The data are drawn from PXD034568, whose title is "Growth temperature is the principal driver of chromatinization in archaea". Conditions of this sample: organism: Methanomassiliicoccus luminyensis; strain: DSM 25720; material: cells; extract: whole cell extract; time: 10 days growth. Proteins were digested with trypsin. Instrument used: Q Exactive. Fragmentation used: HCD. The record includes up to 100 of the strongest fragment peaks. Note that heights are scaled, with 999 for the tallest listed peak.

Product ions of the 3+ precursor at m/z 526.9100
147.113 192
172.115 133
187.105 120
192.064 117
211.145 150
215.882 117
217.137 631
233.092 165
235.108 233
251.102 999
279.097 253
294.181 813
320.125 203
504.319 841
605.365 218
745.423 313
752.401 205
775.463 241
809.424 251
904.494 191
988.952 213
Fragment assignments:
m/z 147.11: y1
m/z 294.18: y2
m/z 504.32: y4
m/z 605.37: y5
m/z 752.40: y6
m/z 809.42: y7
m/z 279.10: b2
m/z 745.42: y7-CH4SO
m/z 251.10: a2
m/z 211.15: PL internal
m/z 320.13: DFG internal
Ranking: {"YDFGDTAGM(+15.99)TPLFK": "99%"}
Modifications: oxidation on M9
Monoisotopic mass: 1577.7072 Da
Mass error: +0.6 ppm
Share of listed intensity explained: 67%
Backbone bonds with an ion: 7 of 13
Protein match: Tryptophan synthase beta chain (trpB, R9T513)
Residues: 311-324
Precursor neutral mass: 1577.708 Da
Order not fixed by the main ion series: Y1-D2, F3-A7, P11-L12